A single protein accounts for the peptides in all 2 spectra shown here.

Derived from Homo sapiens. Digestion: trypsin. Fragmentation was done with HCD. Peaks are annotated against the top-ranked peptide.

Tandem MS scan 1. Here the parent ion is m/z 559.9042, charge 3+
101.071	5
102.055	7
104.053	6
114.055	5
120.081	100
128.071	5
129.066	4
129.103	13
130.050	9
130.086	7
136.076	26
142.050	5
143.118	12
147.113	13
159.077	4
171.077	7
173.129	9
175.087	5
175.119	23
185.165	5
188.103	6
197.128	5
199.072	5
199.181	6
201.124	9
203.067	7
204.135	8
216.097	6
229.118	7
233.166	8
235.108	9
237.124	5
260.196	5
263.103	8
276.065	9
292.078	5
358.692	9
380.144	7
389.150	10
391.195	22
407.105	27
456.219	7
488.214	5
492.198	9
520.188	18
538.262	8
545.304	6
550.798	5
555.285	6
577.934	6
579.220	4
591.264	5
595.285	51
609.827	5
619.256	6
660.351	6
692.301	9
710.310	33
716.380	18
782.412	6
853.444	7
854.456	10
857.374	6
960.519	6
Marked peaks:
| m/z | ion |
|---|---|
| 120.081 | imm F |
| 595.285 | y5 |
| 710.310 | y6 |
| 407.105 | b3 |
| 175.119 | y1 |
| 391.195 | y3 |
| 520.188 | b4 |
| 389.150 | internal C[+57.0215]DL |
| 235.108 | internal FS |
| 492.198 | a4 |
| 201.124 | internal DL-CO |
| 276.065 | internal C[+57.0215]D |
| 692.301 | y6-H2O |
| 263.103 | internal DF |
| 538.262 | y4 |
| 203.067 | internal SD |
| 229.118 | internal DL |
| 102.055 | imm E |
| 619.256 | b5 |
| 857.374 | y7 |
| 104.053 | imm M |
| 292.078 | b2 |
| 488.214 | internal C[+57.0215]DLV |
| 591.264 | a5 |
Interpretation: MC[+57.0215]DLVSDFDGFSER (secure)

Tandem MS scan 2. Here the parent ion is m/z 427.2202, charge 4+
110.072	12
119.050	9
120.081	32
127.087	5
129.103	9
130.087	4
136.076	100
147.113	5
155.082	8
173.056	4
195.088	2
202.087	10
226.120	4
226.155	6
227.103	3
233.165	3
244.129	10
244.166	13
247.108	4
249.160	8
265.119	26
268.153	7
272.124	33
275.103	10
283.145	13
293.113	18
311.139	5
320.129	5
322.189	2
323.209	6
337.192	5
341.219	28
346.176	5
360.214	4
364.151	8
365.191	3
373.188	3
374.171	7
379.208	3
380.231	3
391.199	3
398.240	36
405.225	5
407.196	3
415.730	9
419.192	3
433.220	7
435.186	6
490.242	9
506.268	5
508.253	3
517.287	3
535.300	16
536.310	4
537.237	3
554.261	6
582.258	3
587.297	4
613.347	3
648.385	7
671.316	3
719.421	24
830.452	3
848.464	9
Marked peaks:
| m/z | ion |
|---|---|
| 136.076 | imm Y |
| 398.240 | y4 |
| 272.124 | b3 |
| 120.081 | imm F |
| 341.219 | y3 |
| 265.119 | internal YE-CO |
| 719.421 | y7 |
| 293.113 | internal YE |
| 535.300 | y5 |
| 283.145 | internal YF-CO |
| 244.166 | y2 |
| 110.072 | imm H |
| 244.129 | a3 |
| 275.103 | internal YE-H2O |
| 848.464 | y8 |
| 415.730 | y8-H2O²⁺ |
| 129.103 | y1-H2O |
| 364.151 | internal YEA |
| 155.082 | internal GP |
| 648.385 | y6 |
| 268.153 | y5²⁺ |
| 226.155 | y2-H2O |
| 323.209 | y3-H2O |
| 435.186 | b4 |
| 554.261 | a5 |
| 506.268 | y9²⁺ |
| 147.113 | y1 |
| 311.139 | internal YF |
| 405.225 | internal LHGP |
| 127.087 | internal GP-CO |
| 360.214 | y7²⁺ |
| 130.087 | y1-NH3 |
| 173.056 | b2 |
| 407.196 | a4 |
| 379.208 | internal ALHG |
| 830.452 | y8-H2O |
| 380.231 | y4-H2O |
| 582.258 | b5 |
| 322.189 | internal ALH |
| 195.088 | internal HG |
Interpretation: DGVYFLYEALHGPPK (secure)

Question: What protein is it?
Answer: Adenylosuccinate synthetase isozyme 2 (ADSS2, P30520).

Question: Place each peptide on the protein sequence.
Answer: MCDLVSDFDGFSER (181-194), DGVYFLYEALHGPPK (233-247).

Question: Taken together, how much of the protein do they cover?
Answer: The protein has 456 residues and they cover 29 of them (6%).